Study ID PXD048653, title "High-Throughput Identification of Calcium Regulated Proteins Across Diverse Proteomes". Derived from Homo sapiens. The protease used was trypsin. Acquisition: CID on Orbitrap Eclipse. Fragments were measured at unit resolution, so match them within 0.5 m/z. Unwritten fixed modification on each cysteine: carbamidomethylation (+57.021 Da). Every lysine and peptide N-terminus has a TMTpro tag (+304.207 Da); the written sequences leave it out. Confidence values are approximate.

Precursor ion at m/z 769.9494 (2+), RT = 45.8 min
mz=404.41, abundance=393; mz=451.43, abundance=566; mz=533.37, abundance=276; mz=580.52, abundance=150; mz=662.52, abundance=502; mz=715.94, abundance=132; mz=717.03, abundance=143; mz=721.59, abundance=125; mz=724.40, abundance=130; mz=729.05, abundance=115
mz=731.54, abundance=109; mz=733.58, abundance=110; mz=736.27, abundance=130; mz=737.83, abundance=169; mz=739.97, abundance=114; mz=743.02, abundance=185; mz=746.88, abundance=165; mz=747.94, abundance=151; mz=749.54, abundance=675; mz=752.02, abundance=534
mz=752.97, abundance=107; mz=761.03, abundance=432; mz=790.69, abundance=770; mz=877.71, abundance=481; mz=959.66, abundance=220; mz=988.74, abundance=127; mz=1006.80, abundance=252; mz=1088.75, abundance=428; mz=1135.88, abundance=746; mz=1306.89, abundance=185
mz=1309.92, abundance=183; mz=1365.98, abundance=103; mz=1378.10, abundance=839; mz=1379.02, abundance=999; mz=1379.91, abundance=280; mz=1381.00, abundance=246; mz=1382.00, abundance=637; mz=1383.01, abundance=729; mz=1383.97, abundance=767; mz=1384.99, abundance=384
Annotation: y1 451.43; y2 580.52; y4 790.69; y5 877.71; y6 1006.80; y7 1135.88; b1 404.41; b2 533.37; b3 662.52; b4 749.54; b6 959.66; b7 1088.75; y6-H2O 988.74; b4-H2O 731.54; a4 721.59; parent-H2O(2+) 761.03
Potential peptides:
1. VEESPLEK (99%)
Calculated mass: 1537.8849 Da | Cleavages seen: 6 of 7 | Protein match: MAP7 domain-containing protein 3 (MAP7D3, Q8IWC1) | Taxon: Homo sapiens | Residues whose order the peaks leave open: P5-L6